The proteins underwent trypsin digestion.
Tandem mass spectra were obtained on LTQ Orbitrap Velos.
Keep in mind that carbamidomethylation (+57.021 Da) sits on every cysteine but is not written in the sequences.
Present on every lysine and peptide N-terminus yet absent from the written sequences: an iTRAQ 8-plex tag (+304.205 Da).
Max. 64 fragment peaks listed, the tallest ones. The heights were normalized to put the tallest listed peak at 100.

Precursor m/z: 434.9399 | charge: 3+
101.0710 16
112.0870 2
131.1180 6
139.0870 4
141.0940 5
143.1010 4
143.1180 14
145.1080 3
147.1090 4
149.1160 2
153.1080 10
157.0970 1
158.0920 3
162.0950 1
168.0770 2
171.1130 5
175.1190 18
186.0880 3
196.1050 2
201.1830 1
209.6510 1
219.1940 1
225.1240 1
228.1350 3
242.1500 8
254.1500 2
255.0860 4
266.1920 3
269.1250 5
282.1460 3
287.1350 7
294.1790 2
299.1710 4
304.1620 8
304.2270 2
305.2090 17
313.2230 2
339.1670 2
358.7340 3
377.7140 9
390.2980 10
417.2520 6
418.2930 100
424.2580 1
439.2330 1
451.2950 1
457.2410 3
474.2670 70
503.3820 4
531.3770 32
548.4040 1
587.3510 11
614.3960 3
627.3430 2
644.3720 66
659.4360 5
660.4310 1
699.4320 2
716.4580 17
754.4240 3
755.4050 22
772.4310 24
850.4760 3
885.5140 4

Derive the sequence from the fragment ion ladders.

Precursor m/z = 434.9399, charge = 3+, neutral mass = 1301.798 Da.

Stepping through the y ions from the C-terminus, beginning from water plus a proton (19.018):
y1 175.1190: +156.1012 = R
y2 304.1620: +129.0430 = E
y4 474.2670: +170.1050 = possibly A + V, or G + L/I (order not shown)
y5 587.3510: +113.0840 = L/I
y6 644.3720: +57.0210 = G
y7 772.4310: +128.0590 = Q
y8 885.5140: +113.0830 = L/I
From the last y ion to the whole peptide (MH+): 417.29 = L/I with the terminal +304.21

b series, N-terminal end first, starting from the mass of a proton (1.007):
b1 418.2930: +417.2857 = L/I with the terminal +304.21
b2 531.3770: +113.0840 = L/I
b3 659.4360: +128.0590 = Q
b4 716.4580: +57.0220 = G

Combined: LLQGL[170.1050 Da]ER. These steps give only the mass of each gap. Mass does not tell L from I, so L stands for either.

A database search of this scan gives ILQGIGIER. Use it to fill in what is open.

The gap of 170.1050 is GI, calculated 170.106.
The peptide's calculated mass is 1301.797 Da.

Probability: 0.99
Identified fragments:
* 101.0710 = Imm-Q
* 112.0870 = Imm-R-NH3
* 143.1180 = int(GI-CO)
* 158.0920 = y1-NH3
* 171.1130 = int(GI)
* 175.1190 = y1
* 186.0880 = int(QG)
* 228.1350 = int(GIG)
* 242.1500 = int(LQ)
* 287.1350 = y2-NH3
* 294.1790 = y5²⁺
* 299.1710 = int(LQG)
* 304.1620 = y2
* 377.7140 = y7-H2O²⁺
* 390.2980 = a1
* 418.2930 = b1
* 457.2410 = y4-NH3
* 474.2670 = y4
* 503.3820 = a2
* 531.3770 = b2
* 587.3510 = y5
* 627.3430 = y6-NH3
* 644.3720 = y6
* 659.4360 = b3
* 699.4320 = b4-NH3
* 716.4580 = b4
* 754.4240 = y7-H2O
* 755.4050 = y7-NH3
* 772.4310 = y7
* 885.5140 = y8